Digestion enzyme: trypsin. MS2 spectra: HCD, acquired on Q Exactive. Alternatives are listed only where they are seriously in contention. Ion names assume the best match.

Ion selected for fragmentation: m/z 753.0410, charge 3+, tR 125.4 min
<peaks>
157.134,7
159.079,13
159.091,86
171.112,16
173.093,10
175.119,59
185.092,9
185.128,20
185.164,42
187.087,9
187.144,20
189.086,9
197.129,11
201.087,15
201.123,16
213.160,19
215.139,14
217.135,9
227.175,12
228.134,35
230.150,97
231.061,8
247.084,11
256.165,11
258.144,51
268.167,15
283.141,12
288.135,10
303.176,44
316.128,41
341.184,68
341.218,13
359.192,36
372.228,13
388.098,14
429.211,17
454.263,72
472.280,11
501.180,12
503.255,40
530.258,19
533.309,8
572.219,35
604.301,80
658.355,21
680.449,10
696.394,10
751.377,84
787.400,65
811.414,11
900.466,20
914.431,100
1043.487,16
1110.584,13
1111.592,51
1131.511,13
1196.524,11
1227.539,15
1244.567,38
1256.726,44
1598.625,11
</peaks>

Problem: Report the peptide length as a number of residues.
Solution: It contains 18 residues.

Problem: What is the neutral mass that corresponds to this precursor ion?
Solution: A neutral mass of 2256.101 Da follows from (m/z − 1.00728) × 3.

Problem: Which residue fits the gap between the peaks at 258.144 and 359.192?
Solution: The separation is 101.048, consistent with threonine (T) at residue mass 101.048.

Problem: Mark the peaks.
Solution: y1 175.119; y2 303.176; y4 503.255; y5 604.301; y6 751.377; y7 914.431; y8 1043.487; y10 1244.567; b1 159.079; b2 258.144; b3 359.192; b4 472.280; b5 658.355; b6 787.400; b7 900.466; y10-NH3 1227.539; b3-H2O 341.184; b4-H2O 454.263; b9-NH3 1110.584; a2 230.150; int TA 173.093; int TI-CO 187.144; int TI-H2O 197.129; int AE 201.087; int VT 201.123; int TI 215.139; int II 227.175; int IN 228.134; int WE-CO 288.135; int WE 316.128; int IIN 341.218; int IWE 429.211; int TIWE 530.258; immonium W 159.091

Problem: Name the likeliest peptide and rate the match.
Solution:
  (+57.02)-TVTIWEIINSEYFTAEQR | fairly confident

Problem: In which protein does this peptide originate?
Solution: Plectin (PLEC, Q15149), residues 3058 to 3075.

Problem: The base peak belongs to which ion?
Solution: m/z 914.431, ion y7, the last 7 residues (YFTAEQR), charge 1+.